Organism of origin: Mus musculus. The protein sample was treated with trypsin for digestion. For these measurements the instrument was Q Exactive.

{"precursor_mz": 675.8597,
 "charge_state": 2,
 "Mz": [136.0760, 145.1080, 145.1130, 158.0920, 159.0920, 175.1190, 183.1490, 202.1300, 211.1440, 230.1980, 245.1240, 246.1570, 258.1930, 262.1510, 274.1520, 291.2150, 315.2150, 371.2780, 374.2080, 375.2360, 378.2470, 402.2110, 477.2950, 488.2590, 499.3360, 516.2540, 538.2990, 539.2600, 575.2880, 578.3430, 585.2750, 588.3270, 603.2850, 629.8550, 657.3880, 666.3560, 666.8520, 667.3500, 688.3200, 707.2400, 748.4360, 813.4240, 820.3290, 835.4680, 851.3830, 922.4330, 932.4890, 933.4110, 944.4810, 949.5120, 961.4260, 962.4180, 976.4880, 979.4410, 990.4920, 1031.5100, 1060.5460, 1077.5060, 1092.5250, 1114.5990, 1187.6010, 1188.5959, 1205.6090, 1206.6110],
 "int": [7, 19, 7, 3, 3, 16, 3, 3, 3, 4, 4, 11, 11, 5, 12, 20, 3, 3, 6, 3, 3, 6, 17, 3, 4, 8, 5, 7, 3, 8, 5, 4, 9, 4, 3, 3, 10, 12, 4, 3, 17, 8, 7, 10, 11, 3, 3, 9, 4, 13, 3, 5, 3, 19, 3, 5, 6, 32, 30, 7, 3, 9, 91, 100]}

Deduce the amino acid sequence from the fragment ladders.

Given a precursor m/z of 675.8597 and a charge of 2+, the neutral mass equals 1349.705 Da.

y ions, from the C-terminus, starting at water plus a proton (19.018):
y1 175.1190: +156.1012 = R
y2 262.1510: +87.0320 = S
y3 375.2360: +113.0850 = L/I
y4 538.2990: +163.0630 = Y
y6 748.4360: +210.1370 = a mass that would fit L/I + P
y7 835.4680: +87.0320 = S
y8 949.5120: +114.0440 = N
The gap from the last y ion to the whole peptide (MH+) is 401.20, which corresponds to a mass that would fit A + W, or C(+57.02) + P, or E + Q, after taking off the terminal +144.10

b ions read from the N-terminal end; the starting point is a proton (1.007):
b1 274.1520: +273.1447 = E with the terminal +144.10
b2 402.2110: +128.0590 = Q
b3 516.2540: +114.0430 = N
b4 603.2850: +87.0310 = S
b6 813.4240: +210.1390 = a mass that would fit L/I + P
b7 976.4880: +163.0640 = Y
(MH+ - H2O) less the final b ion: 356.21 = a gap, left open

These steps get as far as (itraq4)-EQNS<gap 210.1390>YLSR, leaving the gaps open. I and L are not distinguished.

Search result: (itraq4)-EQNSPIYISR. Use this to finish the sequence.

Gap 210.1390 -> PI (210.137)
Peptide mass: 1349.706 Da (calculated).

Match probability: 0.99
Peak identities: 145.11 cleaved tag, 748.44 y6, 175.12 y1, 949.51 y8, 667.35 prec-NH3^2, 274.15 b1, 246.16 a1, 835.47 y7, 666.85 prec-H2O^2, 603.29 b4, 813.42 b6, 516.25 b3, 136.08 immonium Y, 402.21 b2, 374.21 internal PIY, 1060.55 y9-NH3, 538.30 y4, 262.15 y2, 585.28 b4-H2O, 245.12 y2-NH3, 575.29 a4, 375.24 y3, 976.49 b7, 158.09 y1-NH3, 932.49 y8-NH3, 488.26 a3